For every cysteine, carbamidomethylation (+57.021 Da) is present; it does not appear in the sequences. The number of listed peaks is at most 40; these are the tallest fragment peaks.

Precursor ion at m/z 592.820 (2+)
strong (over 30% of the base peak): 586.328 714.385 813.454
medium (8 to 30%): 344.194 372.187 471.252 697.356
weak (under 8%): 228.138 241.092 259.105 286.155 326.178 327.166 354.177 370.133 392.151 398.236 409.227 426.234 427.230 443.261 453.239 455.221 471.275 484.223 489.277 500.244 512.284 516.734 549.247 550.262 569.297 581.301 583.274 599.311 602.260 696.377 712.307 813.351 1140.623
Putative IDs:
* SGGGLVQPGGSLR (highly likely, 90%)
Modifications: none | Molecular formula: C49H85N17O17 | Theoretical neutral mass: 1183.6309 Da | Explained intensity: 84% | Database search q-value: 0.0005 | Source protein: Ig-like domain-containing protein (AABR07065782.1, F1LWD0) | Taxon: Rattus norvegicus | Residues whose order the peaks leave open: S1-G4, G9-R13
Matched peaks: 489.277 y5, 586.328 y6, 714.385 y7, 813.454 y8, 259.105 b4, 372.187 b5, 471.252 b6, 599.311 b7, 569.297 y6-NH3, 697.356 y7-NH3, 512.284 y11-NH3^2+, 241.092 b4-H2O, 354.177 b5-H2O, 453.239 b6-H2O, 581.301 b7-H2O, 344.194 a5, 443.261 a6, 398.236 int. GLVQ

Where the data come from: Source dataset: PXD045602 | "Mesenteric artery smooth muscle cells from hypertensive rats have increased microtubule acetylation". The biological source of the sample is Rattus norvegicus. Experimental condition: material: mesenteric artery; extract: anti-acetylated tubulin immunoprecipitation, trypsin and Glu-C digest. Enzyme: trypsin. Instrument: timsTOF Pro. The peak lists were processed by MaxQuant, which moves fragments of known charge to their 1+ m/z.